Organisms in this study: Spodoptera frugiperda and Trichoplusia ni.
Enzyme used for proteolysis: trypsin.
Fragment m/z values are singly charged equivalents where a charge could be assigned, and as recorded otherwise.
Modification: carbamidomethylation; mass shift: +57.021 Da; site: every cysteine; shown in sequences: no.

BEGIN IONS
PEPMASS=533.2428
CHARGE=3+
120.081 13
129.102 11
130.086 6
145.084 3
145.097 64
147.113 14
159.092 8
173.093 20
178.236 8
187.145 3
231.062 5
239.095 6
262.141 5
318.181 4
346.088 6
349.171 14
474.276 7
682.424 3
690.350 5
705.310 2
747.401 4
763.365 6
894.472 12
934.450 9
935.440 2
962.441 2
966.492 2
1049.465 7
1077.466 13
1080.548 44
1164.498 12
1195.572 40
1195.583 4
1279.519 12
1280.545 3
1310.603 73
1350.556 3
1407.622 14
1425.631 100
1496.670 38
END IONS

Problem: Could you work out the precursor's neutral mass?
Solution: Neutral mass: 1596.707 Da; formula: (m/z − 1.00728) × 3.

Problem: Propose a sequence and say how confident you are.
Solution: TADN[+0.9840]DWFRLESDK
Assignment confidence: very likely, 95%

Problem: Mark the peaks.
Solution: immonium F 120.081, y1-H2O 129.102, y1-NH3 130.086, a2 145.097, y1 147.113, immonium W 159.092, b2 173.093, DN[+0.9840] internal 231.062, y2 262.141, DN[+0.9840]D internal 346.088, y3 349.171, y6 747.401, y7 894.472, y8 1080.548, y9 1195.572, y10 1310.603, y11-H2O 1407.622, y11 1425.631, y12 1496.670